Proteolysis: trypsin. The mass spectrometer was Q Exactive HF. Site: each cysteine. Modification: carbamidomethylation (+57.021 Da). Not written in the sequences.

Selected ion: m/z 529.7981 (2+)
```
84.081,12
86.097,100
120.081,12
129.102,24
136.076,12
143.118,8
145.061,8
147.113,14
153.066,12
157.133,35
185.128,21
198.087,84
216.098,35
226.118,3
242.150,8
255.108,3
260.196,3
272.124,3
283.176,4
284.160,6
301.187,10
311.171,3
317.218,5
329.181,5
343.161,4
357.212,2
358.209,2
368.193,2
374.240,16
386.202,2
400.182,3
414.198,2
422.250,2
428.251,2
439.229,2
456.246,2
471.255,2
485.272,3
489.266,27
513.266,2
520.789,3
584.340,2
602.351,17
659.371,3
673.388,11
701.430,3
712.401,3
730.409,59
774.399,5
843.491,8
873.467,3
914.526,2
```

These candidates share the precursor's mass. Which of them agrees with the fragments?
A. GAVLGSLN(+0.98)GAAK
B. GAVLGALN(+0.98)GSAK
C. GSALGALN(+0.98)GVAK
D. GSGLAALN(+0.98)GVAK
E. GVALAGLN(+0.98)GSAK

C, which is GSALGALN(+0.98)GVAK. b and y ions that find a matching peak: 2 for A, 1 for B, 14 for C, 9 for D and 1 for E.

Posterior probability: 99%
Labelled peaks:
Imm-K-NH3 84.081
Imm-L/I 86.097
y1-H2O+ 129.102
b2+ 145.061
y1+ 147.113
int. AL-CO 157.133
int. AL 185.128
b3-H2O+ 198.087
b3+ 216.098
int. ALG 242.150
int. N(+0.98)GV 272.124
a4+ 301.187
b4-H2O+ 311.171
y3+ 317.218
b4+ 329.181
int. N(+0.98)GVA 343.161
y4-NH3+ 357.212
a5+ 358.209
b5-H2O+ 368.193
y4+ 374.240
b5+ 386.202
y9++ 422.250
b6-H2O+ 439.229
y5+ 489.266
precursor-H2O++ 520.789
y6+ 602.351
y7+ 673.388
y8+ 730.409
y9+ 843.491
y10+ 914.526